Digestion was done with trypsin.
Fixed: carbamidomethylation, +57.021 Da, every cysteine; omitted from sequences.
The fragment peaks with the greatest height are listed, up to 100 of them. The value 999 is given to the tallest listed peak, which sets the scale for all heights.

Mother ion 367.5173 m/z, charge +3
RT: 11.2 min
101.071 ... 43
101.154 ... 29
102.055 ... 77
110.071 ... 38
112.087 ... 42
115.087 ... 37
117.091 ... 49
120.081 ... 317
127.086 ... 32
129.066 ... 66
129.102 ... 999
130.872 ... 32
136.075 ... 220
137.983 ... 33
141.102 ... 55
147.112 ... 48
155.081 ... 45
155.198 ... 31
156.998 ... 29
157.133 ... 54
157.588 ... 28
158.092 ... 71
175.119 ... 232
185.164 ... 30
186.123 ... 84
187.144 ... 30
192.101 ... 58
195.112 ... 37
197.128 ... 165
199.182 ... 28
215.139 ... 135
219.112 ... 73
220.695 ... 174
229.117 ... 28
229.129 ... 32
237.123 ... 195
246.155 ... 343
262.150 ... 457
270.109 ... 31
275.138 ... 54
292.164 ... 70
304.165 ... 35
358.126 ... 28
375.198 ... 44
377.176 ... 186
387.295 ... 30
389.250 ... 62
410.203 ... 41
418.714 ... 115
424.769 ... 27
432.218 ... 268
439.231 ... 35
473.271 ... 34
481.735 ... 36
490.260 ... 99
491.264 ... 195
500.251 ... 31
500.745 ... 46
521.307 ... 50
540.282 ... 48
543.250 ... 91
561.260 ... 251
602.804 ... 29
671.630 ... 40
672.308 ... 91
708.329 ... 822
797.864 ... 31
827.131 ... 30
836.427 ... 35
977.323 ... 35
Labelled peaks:
ion	m/z
imm E	102.055
imm R-NH3	112.087
imm F	120.081
imm Y	136.075
y1-NH3	158.092
y1	175.119
y2-NH3	229.129
a2	237.123
y2	246.155
internal YK	292.164
y3	375.198
y7-NH3(2+)	410.203
y7(2+)	418.714
y4	432.218
internal YKF	439.231
y8(2+)	500.251
b4	540.282
y5-H2O	543.250
y5	561.260
y6	708.329
y7	836.427
Candidates:
#1 TYKFEGEAR, probability 99%
Molecular formula: C49H73N13O16 | Monoisotopic mass: 1099.5298 Da | Error: +0.2 ppm | Intensity explained: 45% | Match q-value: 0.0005